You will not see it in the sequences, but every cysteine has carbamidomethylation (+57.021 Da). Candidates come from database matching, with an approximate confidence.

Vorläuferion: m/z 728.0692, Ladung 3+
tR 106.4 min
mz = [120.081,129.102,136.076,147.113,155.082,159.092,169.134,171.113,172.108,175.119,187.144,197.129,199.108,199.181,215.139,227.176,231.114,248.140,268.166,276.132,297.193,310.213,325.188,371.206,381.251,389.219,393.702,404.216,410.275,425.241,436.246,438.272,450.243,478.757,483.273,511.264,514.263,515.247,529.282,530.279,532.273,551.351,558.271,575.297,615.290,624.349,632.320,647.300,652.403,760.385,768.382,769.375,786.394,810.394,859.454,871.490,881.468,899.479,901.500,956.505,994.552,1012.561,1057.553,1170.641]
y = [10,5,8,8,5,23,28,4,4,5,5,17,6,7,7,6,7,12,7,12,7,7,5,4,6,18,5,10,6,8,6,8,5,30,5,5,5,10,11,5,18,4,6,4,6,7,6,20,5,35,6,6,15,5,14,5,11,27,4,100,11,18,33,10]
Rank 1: QFLWGPGLLITPVLDQGAEK [near certain, 99%]
PTMs: none | Molecular formula: C103H160N24O28 | Theoretical neutral mass: 2181.1834 Da | Explained intensity: 85% | Bond coverage: 15 of 19 | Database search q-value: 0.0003 | Organism: Mus musculus
Ion assignments: immonium F 120.081 | y1-H2O 129.102 | y1 147.113 | internal GP 155.082 | immonium W 159.092 | internal PV-CO 169.134 | internal GL 171.113 | internal IT-CO 187.144 | internal PV 197.129 | internal TP 199.108 | internal LL-CO 199.181 | internal IT 215.139 | internal LL 227.176 | a2 248.140 | internal PGL 268.166 | b2 276.132 | internal PVL 310.213 | internal GPGL 325.188 | b3-H2O 371.206 | internal PGLL 381.251 | b3 389.219 | y4 404.216 | internal PVLD 425.241 | y9(2+) 478.757 | y5-H2O 514.263 | y5-NH3 515.247 | y10(2+) 529.282 | y5 532.273 | b4-NH3 558.271 | b4 575.297 | b5-NH3 615.290 | b5 632.320 | y6 647.300 | y7 760.385 | b7-H2O 768.382 | b7-NH3 769.375 | b7 786.394 | y8 859.454 | b8-H2O 881.468 | b8 899.479 | y9 956.505 | b9-H2O 994.552 | b9 1012.561 | y10 1057.553 | y11 1170.641

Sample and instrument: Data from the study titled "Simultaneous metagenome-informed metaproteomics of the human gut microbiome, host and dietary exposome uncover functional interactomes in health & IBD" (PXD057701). Organisms in this study: Homo sapiens and Mus musculus. Stool lysed in 5% SDS, S-trap tryptic digestion, Oasis HLB cleanup; nanoUPLC HSS T3 C18, 155 min gradient; Q Exactive HF-X data-dependent Top10 label-free acquisition. Protease for the digest: trypsin. Peptides were fragmented with HCD.